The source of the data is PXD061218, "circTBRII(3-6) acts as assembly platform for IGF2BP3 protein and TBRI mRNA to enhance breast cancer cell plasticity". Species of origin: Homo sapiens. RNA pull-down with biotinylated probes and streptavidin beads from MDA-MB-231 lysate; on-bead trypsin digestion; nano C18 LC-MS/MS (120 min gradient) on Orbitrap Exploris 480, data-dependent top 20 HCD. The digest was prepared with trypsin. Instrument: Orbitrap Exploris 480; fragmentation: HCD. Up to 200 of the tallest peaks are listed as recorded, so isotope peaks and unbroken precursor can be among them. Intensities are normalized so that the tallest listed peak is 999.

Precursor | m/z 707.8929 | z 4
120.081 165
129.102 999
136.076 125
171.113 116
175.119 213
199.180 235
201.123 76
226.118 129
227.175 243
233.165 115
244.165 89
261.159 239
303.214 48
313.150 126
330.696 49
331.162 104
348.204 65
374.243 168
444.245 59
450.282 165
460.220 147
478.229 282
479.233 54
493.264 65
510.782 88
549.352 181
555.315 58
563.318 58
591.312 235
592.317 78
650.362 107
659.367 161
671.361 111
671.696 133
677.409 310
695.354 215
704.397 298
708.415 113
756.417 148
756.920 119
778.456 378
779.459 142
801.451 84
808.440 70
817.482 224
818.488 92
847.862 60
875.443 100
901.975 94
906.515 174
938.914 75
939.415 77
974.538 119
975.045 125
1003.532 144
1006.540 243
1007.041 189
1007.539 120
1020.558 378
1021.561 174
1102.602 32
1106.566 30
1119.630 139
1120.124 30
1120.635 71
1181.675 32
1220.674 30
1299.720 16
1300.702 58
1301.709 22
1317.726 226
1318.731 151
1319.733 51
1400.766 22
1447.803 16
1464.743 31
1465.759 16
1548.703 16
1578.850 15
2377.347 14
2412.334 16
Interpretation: SDKFLIIPLHSLM(+15.99)PTVNQTQVFKR
Chance of being right: 99%
Modified residues: oxidation on M13
Elemental formula: C129H210N34O35S
Explained intensity: 76%
Bonds covered: 16 of 23
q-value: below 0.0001
From protein: ATP-dependent DNA/RNA helicase DHX36 (DHX36, Q9H2U1)
Organism: Homo sapiens
Observed mass: 2827.542 Da
Residues the ladder does not order: S1-K3, P8-M13
Ions assigned:
* 175.12 = y1
* 303.21 = y2
* 450.28 = y3
* 549.35 = y4
* 677.41 = y5
* 778.46 = y6
* 906.52 = y7
* 1020.56 = y8
* 510.78 = y8^2+
* 1119.63 = y9
* 1220.67 = y10
* 1317.73 = y11
* 659.37 = y11^2+
* 1006.54 = y17^2+
* 671.36 = y17^3+
* 331.16 = b3
* 478.23 = b4
* 591.31 = b5
* 704.40 = b6
* 817.48 = b7
* 756.42 = b13^2+
* 330.70 = y5-17^2+
* 1003.53 = y8-17
* 1102.60 = y9-17
* 1299.72 = y11-18
* 1300.70 = y11-17
* 650.36 = y11-18^2+
* 1400.77 = y12-64
* 974.54 = y17-64^2+
* 313.15 = b3-18
* 460.22 = b4-18
* 563.32 = a5
* 199.18 = internal-LI-28
* 201.12 = internal-SL
* 227.18 = internal-LI
* 233.17 = internal-FL-28
* 261.16 = internal-FL
* 348.20 = internal-PLH
* 374.24 = internal-FLI
* 695.35 = internal-PLHSLM(+15.99)
* 120.08 = imm(F)
* 479.23 = b4 M+1
* 592.32 = b5 M+1
* 671.70 = y17^3+ M+1
* 756.92 = b13^2+ M+1
* 779.46 = y6 M+1
* 818.49 = b7 M+1
* 975.05 = y17-64^2+ M+1
* 1007.04 = y17^2+ M+1
* 1007.54 = y17^2+ M+2
* 1021.56 = y8 M+1
* 1120.64 = y9 M+1
* 1301.71 = y11-17 M+1
* 1318.73 = y11 M+1
* 1319.73 = y11 M+2